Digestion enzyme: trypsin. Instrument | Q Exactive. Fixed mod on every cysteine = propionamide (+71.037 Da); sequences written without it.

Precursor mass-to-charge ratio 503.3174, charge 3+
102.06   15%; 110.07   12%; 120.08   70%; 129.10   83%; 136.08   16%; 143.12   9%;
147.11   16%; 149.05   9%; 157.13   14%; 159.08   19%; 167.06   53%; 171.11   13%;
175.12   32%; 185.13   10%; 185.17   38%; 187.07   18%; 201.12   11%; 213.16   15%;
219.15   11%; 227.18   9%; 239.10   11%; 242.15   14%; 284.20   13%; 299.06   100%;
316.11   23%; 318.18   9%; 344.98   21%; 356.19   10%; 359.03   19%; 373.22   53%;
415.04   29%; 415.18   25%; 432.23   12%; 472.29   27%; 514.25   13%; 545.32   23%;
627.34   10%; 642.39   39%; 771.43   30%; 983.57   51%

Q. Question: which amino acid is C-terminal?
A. Residue: arginine (R).

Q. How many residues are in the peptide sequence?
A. A total of 13 residues.

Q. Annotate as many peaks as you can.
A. 175.12 y(1) +R, 432.23 y(3) +AW, 545.32 y(4) +L, 983.57 y(8), 213.16 b(2) +VL, 284.20 b(3) +A, 185.17 a(2)

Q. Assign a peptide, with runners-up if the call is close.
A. VLALKPDLILAWR
Certainty: confident
Probably co-isolated: DAEVVLIEGLVPTR, charge 3, m/z 504.29; its peaks: 187.07 b(2), 316.11 b(3), 373.22 y(3), 415.18 b(4), 472.29 y(4), 514.25 b(5), 627.34 b(6), 642.39 y(6), 771.43 y(7)